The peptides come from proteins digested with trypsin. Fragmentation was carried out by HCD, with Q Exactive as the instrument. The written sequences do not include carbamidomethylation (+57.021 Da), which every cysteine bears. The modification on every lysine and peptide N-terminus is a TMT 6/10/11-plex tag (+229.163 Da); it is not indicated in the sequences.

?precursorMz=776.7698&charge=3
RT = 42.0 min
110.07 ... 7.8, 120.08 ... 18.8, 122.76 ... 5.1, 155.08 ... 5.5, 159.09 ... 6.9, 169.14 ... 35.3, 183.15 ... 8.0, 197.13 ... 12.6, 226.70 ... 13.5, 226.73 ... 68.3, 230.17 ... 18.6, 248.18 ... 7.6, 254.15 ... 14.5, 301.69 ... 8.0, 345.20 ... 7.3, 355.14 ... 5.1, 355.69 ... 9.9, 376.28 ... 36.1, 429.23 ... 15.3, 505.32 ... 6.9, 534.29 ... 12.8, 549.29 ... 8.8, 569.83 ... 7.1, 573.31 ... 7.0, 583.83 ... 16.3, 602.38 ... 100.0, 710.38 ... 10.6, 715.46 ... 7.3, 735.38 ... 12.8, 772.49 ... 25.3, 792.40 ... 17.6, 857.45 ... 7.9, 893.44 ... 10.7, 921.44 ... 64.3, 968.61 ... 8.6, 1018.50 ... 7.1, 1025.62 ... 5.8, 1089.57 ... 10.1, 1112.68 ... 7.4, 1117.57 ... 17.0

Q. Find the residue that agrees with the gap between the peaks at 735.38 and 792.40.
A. Peak-to-peak difference 57.02; matches glycine (G), residue mass 57.02.

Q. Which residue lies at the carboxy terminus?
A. K, that is, lysine.

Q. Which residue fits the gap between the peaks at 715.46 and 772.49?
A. It works out to 57.03, which fits glycine (G) (residue mass 57.02).

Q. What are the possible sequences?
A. DFGWGEPVVSGPVGLPEK [firm, 99%]

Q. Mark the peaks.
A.
376.28 → y1 +K
602.38 → y3 +PE
301.69 → y3++
715.46 → y4 +L
772.49 → y5 +G
968.61 → y7 +PV
1112.68 → y9 +SG
345.20 → b1 +D
549.29 → b3 +FG
735.38 → b4 +W
792.40 → b5 +G
921.44 → b6 +E
1018.50 → b7 +P
1117.57 → b8 +V
893.44 → a6
1089.57 → a8
155.08 → internal GP
169.14 → internal PV-CO
197.13 → internal PV
254.15 → internal GPV
120.08 → imm(F)
159.09 → imm(W)
230.17 → whole tag